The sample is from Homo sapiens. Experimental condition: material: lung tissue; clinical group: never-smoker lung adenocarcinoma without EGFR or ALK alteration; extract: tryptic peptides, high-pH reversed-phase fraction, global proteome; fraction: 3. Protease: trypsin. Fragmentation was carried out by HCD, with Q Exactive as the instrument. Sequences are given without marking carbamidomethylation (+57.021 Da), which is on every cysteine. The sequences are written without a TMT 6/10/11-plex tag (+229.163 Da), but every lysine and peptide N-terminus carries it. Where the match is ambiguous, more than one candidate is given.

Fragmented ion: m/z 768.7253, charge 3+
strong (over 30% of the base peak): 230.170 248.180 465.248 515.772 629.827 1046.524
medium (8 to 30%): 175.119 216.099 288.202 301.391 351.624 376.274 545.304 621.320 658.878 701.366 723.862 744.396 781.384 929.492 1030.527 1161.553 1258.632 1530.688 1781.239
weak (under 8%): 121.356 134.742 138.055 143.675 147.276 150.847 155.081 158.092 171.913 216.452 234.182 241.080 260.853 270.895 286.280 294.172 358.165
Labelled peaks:
y1: 175.119
y2: 288.202
y4: 545.304
y6: 744.396
y9: 1046.524
y10: 1161.553
b6: 929.492
b6^2: 465.248
b7: 1030.527
b7^2: 515.772
b9: 1258.632
b9^2: 629.827
b11^2: 723.862
y1-NH3: 158.092
b9-NH3^2: 621.320
internal TN: 216.099
cleaved tag: 230.170
Likeliest peptide: RGELEDTLDSTNAQQELR [99%]
Precursor error: -0.7 ppm
Explained intensity: 64%
Backbone bonds with an ion: 9 of 17
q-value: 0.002
Taxon: Homo sapiens
Termini: one end was not made by the enzyme
Residues the ladder does not order: R1-D6, S10-T11, A13-Q14, Q15-E16